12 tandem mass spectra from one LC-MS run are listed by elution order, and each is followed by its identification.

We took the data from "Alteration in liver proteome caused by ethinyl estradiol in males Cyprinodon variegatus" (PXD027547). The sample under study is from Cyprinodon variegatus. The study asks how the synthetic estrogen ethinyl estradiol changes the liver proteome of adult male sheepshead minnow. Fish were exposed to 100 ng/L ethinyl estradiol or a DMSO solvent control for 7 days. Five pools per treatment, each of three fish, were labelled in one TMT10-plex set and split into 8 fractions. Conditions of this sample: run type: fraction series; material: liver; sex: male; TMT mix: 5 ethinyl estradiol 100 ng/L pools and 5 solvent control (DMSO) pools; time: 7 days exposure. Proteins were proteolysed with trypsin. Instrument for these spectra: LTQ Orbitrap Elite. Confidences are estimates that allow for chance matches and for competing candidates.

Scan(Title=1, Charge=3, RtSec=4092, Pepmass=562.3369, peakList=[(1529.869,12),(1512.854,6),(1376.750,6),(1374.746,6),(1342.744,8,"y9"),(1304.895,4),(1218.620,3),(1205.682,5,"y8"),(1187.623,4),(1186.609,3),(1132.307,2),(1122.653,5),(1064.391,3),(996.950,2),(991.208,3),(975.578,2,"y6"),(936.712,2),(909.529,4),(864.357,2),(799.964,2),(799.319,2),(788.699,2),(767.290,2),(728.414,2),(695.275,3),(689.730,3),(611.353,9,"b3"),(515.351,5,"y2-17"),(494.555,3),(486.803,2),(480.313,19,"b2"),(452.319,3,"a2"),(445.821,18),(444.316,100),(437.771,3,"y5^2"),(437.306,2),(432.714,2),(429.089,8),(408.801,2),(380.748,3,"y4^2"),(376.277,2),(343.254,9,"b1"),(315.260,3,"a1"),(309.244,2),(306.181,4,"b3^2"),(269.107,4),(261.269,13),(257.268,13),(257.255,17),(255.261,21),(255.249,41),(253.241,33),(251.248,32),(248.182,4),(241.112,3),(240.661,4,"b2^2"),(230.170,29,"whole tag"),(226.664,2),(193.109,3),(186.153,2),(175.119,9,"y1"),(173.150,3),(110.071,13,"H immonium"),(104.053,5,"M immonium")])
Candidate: (+229.16)-LHMVTNEVK(+229.16)R
ID confidence: confident, 99%
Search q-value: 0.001 | Source protein: ATP synthase subunit b (A0A3Q2CIH7) | Order not fixed by the main ion series: E7-K9

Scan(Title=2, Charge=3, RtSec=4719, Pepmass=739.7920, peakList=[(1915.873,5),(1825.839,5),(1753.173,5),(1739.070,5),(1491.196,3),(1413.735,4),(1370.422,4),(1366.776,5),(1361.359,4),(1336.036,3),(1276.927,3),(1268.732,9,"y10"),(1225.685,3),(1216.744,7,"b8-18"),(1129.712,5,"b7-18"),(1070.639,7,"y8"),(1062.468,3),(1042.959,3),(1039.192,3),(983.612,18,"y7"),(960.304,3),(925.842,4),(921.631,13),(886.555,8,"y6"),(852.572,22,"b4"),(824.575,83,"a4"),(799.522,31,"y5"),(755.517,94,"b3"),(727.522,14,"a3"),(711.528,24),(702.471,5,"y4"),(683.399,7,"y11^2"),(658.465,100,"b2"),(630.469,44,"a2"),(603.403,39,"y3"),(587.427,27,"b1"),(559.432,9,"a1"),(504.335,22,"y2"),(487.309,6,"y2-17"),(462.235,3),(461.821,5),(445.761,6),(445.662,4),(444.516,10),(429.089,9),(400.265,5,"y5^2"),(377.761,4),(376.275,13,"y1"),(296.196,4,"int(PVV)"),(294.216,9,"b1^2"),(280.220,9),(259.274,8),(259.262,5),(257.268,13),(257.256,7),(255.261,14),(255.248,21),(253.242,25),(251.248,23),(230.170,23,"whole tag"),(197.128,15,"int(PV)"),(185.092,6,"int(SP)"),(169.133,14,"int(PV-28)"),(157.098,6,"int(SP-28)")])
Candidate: (+229.16)-K(+229.16)APPPPTSPSPVVQK(+229.16)
ID confidence: confident, 99%
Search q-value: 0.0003 | Order not fixed by the main ion series: P6-T7

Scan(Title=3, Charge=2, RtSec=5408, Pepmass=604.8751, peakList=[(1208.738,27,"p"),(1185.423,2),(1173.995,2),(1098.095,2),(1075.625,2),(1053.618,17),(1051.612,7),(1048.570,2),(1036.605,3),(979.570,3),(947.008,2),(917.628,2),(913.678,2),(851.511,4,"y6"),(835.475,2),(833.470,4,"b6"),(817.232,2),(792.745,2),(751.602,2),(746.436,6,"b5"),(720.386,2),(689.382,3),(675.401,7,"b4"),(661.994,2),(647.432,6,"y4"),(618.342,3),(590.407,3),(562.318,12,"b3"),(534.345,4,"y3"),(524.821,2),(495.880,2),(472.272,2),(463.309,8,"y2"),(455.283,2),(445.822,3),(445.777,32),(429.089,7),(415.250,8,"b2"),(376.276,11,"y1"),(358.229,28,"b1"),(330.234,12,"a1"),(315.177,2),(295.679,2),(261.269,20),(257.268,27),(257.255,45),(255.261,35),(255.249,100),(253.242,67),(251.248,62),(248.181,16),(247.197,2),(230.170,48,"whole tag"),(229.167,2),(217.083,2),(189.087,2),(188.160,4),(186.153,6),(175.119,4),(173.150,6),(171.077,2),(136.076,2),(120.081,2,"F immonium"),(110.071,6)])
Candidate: (+229.16)-QGFLASK(+229.16)
ID confidence: confident, 99%
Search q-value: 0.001 | Order not fixed by the main ion series: none

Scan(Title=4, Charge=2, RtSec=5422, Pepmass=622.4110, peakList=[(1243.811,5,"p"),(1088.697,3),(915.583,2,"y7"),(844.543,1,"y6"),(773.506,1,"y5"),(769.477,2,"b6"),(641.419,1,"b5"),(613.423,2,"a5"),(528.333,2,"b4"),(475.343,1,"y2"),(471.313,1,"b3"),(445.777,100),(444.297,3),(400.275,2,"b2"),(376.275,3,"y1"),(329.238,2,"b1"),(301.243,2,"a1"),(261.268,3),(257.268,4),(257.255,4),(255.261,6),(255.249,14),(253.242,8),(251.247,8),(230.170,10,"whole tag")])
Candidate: (+229.16)-VAAGLQVK(+229.16)
ID confidence: probable, 90%
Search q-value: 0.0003 | Source protein: Importin N-terminal domain-containing protein (A0A3Q2CWW3) | Order not fixed by the main ion series: none

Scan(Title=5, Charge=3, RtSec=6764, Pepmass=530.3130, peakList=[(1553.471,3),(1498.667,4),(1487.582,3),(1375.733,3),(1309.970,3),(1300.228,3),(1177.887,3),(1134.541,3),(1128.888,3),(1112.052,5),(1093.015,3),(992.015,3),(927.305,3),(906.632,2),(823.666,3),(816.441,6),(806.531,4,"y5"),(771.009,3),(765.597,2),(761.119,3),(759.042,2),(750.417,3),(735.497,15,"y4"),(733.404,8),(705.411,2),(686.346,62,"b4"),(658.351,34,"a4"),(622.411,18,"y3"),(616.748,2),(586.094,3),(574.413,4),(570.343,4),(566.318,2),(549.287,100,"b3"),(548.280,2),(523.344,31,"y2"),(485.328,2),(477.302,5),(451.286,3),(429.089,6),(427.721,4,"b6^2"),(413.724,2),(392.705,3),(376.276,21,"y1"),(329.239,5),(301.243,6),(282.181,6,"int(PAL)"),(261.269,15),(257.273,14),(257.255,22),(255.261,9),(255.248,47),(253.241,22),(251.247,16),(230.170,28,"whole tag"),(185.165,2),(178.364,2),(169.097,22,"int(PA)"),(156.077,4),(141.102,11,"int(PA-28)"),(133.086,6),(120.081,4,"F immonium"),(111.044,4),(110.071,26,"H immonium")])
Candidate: (+229.16)-FGDHPALVFK(+229.16)
ID confidence: confident, 99%
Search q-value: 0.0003 | Source protein: long-chain-fatty-acid--CoA ligase (A0A3Q2E8K7) | Order not fixed by the main ion series: F1-D3

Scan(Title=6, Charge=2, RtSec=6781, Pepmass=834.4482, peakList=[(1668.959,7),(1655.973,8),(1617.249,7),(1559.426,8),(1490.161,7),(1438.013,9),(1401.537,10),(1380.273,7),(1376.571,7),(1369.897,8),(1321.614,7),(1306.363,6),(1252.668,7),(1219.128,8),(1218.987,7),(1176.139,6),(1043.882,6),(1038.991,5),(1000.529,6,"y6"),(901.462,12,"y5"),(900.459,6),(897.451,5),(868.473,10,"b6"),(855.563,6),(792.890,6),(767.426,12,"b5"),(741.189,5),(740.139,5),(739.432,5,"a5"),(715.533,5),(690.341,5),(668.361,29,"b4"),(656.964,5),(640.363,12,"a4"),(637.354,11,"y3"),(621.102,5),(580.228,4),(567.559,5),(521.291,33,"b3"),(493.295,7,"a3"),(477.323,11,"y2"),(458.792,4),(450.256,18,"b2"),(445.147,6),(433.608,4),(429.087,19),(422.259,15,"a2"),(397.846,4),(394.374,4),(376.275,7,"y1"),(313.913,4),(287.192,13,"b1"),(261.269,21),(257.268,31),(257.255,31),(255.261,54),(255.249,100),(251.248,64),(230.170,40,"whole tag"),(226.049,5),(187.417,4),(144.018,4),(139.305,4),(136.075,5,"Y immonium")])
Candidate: (+229.16)-GYAFVTYC(+57.02)TK(+229.16)
ID confidence: confident, 99%
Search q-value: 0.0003 | Order not fixed by the main ion series: none

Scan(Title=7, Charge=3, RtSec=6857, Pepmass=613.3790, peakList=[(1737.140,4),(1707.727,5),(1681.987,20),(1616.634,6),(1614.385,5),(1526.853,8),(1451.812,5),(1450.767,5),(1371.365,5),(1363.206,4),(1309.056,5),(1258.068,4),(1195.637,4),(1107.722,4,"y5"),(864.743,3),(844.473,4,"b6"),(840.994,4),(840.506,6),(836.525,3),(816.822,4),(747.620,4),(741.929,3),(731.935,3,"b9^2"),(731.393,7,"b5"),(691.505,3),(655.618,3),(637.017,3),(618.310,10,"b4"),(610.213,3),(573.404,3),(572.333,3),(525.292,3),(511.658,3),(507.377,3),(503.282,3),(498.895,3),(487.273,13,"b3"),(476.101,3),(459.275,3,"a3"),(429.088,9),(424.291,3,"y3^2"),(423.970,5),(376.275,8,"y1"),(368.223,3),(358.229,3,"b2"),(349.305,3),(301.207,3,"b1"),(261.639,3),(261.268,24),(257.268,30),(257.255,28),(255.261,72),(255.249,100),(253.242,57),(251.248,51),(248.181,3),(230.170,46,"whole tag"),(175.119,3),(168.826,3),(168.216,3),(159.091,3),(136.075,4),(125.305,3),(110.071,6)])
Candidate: (+229.16)-AGEMLLFNK(+229.16)K(+229.16)
ID confidence: probable, 90%
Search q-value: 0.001 | Source protein: Enoyl-CoA delta isomerase 2 (A0A3Q2DEZ3) | Order not fixed by the main ion series: N8-K9

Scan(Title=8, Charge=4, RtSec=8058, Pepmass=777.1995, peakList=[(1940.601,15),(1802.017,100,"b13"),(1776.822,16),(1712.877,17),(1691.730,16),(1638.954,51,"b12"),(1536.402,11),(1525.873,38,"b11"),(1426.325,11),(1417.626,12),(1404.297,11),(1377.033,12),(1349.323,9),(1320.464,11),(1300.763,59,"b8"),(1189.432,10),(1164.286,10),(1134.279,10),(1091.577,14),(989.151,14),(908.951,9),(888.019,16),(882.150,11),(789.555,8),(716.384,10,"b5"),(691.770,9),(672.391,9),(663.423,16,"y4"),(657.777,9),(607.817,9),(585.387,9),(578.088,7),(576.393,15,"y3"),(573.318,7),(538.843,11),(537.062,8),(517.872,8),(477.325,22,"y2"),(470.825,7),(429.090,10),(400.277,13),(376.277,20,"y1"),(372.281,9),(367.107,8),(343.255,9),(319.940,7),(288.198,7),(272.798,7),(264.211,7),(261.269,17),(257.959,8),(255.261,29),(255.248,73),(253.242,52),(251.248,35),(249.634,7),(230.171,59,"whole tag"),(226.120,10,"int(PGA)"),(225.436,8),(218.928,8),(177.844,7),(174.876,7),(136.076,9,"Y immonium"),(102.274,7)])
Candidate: (+229.16)-DAQTAQVK(+229.16)PGALYLVNSDLSVTK(+229.16)
ID confidence: probable, 90%
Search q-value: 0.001 | Order not fixed by the main ion series: D1-A5, Q6-K8, P9-A11, L14-L19

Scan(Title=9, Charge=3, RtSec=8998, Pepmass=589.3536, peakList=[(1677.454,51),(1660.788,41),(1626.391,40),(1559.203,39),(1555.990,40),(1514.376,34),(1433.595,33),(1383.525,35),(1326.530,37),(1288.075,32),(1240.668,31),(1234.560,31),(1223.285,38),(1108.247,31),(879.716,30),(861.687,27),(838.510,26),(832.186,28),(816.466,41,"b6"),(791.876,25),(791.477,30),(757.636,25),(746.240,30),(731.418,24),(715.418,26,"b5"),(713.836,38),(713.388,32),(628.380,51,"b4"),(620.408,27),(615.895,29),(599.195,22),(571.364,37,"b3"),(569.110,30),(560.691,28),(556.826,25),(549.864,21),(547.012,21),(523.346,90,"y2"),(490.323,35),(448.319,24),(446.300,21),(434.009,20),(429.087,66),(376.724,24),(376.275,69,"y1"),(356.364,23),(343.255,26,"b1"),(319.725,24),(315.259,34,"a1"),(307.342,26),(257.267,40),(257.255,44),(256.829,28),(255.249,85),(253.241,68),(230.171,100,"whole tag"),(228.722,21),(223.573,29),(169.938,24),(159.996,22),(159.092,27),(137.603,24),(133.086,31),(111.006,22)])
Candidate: (+229.16)-LLDGSTINTVFK(+229.16)
ID confidence: confident, 99%
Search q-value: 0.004 | Order not fixed by the main ion series: L2-D3, I7-V10

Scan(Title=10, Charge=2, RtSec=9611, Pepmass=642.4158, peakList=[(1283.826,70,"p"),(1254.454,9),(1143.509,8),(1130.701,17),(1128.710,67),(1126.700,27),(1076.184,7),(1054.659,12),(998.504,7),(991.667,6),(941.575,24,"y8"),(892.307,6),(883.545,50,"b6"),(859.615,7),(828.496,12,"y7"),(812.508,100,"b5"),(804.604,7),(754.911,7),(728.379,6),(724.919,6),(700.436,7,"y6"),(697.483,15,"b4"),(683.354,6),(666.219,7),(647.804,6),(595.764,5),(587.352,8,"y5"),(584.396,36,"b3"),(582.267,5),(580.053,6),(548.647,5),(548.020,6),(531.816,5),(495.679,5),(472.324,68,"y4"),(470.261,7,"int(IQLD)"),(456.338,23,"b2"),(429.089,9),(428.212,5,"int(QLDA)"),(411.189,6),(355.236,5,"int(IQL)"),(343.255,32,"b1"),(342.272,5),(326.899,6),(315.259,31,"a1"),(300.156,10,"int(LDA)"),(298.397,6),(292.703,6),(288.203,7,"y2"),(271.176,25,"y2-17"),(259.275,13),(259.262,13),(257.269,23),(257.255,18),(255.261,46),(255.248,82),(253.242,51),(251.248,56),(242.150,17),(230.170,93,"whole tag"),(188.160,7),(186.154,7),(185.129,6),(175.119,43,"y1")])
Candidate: (+229.16)-IIQLDALLR
ID confidence: confident, 99%
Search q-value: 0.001 | Source protein: Proteasome activator complex subunit 2 (A0A3Q2FGZ1) | Order not fixed by the main ion series: none

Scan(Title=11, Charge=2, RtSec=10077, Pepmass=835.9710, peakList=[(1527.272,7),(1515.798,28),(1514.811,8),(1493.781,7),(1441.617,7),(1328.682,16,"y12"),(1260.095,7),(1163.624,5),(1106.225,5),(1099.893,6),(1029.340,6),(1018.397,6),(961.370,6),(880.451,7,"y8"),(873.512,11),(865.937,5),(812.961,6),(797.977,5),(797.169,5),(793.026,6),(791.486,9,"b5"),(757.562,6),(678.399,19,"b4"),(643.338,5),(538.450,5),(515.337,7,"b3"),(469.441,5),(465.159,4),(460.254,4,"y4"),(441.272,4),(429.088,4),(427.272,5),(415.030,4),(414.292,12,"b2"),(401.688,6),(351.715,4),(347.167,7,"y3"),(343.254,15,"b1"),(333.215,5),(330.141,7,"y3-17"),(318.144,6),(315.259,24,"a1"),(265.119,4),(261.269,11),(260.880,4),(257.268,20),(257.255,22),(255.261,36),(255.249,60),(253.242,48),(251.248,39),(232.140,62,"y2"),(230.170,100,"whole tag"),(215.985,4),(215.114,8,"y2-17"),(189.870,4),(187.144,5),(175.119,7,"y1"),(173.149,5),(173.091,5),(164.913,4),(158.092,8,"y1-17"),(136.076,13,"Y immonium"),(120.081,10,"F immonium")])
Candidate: (+229.16)-IATYITAFTLDGR
ID confidence: confident, 99%
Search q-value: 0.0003 | Order not fixed by the main ion series: T6-T9

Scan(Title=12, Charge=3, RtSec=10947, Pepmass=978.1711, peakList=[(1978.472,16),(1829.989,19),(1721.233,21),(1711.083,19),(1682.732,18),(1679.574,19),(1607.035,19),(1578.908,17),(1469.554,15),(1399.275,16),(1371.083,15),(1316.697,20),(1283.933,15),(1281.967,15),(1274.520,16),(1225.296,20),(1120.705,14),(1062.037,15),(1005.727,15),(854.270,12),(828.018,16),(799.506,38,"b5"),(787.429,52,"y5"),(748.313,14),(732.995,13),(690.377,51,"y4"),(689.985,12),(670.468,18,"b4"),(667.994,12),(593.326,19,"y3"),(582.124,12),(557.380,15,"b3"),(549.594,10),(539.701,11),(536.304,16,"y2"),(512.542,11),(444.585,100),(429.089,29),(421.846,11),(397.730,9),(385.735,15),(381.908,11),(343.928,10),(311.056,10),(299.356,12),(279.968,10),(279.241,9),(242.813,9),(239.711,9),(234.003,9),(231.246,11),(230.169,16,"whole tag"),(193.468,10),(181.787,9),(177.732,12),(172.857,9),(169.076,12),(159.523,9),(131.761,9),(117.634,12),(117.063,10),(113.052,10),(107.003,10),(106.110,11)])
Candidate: (+229.16)-LTILEIGC(+57.02)GTGTNFEFYPPGC(+57.02)K(+229.16)
ID confidence: probable, 90%
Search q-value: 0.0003 | Source protein: Thiol methyltransferase 1A (A0A3Q2DLE0) | Order not fixed by the main ion series: L1-I3, I6-Y17, C21-K22